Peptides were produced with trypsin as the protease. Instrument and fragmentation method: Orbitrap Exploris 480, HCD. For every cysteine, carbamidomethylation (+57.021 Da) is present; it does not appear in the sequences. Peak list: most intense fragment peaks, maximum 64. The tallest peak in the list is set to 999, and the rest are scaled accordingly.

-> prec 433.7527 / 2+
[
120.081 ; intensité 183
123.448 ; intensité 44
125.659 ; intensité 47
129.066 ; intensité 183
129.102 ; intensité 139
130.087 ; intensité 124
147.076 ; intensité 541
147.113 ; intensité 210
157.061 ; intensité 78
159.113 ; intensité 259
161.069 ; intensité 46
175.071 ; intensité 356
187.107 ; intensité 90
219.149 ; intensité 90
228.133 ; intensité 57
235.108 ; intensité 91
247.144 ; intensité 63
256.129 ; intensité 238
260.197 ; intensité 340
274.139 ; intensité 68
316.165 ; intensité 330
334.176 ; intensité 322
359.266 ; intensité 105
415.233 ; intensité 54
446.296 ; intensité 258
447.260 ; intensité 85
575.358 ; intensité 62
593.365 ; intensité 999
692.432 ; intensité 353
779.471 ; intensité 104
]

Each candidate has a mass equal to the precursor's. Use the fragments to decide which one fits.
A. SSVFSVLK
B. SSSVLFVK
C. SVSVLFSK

Best fit: A
The b and y ions that match come to 9 for A, 4 for B and 5 for C.

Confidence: 99%
Marked peaks:
120.081  immonium F
129.102  y(1)-H2O
130.087  y(1)-NH3
147.076  a(2)
147.113  y(1)
157.061  b(2)-H2O
159.113  int(SV-CO)
175.071  b(2)
187.107  int(SV)
219.149  int(VF-CO)
235.108  int(FS)
247.144  int(VF)
256.129  b(3)-H2O
260.197  y(2)
274.139  b(3)
316.165  int(SVF-H2O)
334.176  int(SVF)
359.266  y(3)
446.296  y(4)
447.260  int(FSVL)
575.358  y(5)-H2O
593.365  y(5)
692.432  y(6)
779.471  y(7)